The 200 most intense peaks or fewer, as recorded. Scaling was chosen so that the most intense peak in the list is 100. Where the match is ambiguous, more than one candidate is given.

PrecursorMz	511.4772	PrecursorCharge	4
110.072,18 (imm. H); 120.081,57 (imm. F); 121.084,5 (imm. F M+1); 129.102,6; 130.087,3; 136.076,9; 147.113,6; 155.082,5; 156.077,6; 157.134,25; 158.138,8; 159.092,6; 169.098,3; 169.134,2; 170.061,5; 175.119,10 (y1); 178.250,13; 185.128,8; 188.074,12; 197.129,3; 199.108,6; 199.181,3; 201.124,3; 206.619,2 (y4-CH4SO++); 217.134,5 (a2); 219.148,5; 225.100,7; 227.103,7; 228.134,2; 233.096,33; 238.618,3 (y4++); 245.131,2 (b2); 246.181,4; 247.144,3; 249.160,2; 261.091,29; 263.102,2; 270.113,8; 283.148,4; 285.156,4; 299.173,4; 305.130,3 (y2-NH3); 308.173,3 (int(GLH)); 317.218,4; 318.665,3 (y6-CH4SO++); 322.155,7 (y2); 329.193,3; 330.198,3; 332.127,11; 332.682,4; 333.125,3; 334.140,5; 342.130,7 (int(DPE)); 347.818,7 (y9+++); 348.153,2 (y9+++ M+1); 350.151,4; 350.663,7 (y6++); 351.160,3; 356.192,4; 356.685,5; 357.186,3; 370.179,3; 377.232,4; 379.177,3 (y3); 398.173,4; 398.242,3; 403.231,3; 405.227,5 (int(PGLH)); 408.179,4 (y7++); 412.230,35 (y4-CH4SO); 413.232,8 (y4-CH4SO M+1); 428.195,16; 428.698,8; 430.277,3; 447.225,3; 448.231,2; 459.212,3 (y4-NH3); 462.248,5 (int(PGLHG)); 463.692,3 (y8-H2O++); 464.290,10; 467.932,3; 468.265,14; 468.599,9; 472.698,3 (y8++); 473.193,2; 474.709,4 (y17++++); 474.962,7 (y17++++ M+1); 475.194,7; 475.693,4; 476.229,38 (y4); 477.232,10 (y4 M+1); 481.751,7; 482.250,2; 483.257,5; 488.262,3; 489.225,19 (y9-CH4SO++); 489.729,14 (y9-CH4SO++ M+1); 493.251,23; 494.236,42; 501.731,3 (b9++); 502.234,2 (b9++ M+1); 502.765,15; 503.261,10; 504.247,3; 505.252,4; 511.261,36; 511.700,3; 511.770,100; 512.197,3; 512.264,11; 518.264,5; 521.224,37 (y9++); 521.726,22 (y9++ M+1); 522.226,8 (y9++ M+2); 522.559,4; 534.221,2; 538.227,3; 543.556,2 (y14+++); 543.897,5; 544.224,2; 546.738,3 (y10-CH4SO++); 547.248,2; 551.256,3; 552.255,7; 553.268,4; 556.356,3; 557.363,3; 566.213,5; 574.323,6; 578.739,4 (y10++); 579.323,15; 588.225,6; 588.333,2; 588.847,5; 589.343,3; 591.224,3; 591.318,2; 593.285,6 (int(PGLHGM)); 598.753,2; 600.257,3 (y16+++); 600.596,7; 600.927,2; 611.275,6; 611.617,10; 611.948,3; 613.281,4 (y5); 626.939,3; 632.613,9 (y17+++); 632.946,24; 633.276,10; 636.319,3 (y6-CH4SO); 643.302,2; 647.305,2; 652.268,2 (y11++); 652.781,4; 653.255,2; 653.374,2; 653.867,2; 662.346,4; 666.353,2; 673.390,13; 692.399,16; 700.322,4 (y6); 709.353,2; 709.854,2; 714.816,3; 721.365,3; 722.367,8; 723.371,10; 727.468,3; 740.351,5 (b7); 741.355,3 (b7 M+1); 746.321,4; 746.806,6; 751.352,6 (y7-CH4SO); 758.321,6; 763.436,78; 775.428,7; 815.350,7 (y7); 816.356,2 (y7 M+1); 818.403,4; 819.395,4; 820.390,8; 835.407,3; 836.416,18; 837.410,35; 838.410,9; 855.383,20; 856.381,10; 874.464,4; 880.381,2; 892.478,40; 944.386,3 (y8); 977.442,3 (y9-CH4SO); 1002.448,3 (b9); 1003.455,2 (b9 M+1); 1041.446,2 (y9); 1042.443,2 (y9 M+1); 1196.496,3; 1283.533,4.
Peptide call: FPGLHGMFDPEDSHPGM(ox)R - firm
Mods: oxidation on M17 | Elemental formula: C89H127N25O27S2 | Intensity explained: 28% | Backbone bonds with an ion: 14 of 17 | Observed mass: 2041.880 Da | Stretches of unproven order: G3-L4, H5-M7
Apparently also in the isolation window: MEAIDFAVK/2 at m/z 512.26, with y1 at 147.113 | y2 at 246.181 | b2 at 261.091 | y3 at 317.218 | b3 at 332.127 | y4 at 464.290 | y6 at 692.399 | y7 at 763.436 | y8 at 892.478

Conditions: The material is from Moorella thermoacetica ATCC 39073. Proteomics of the Moorella thermoacetica-CdS photosynthetic biohybrid system, aiming to clarify electron transport, CO2 fixation and energy production. Conditions of this sample: strain: ATCC 39073. Proteolytic enzyme: trypsin. MS instrument: Orbitrap Fusion Lumos | fragmentation: HCD.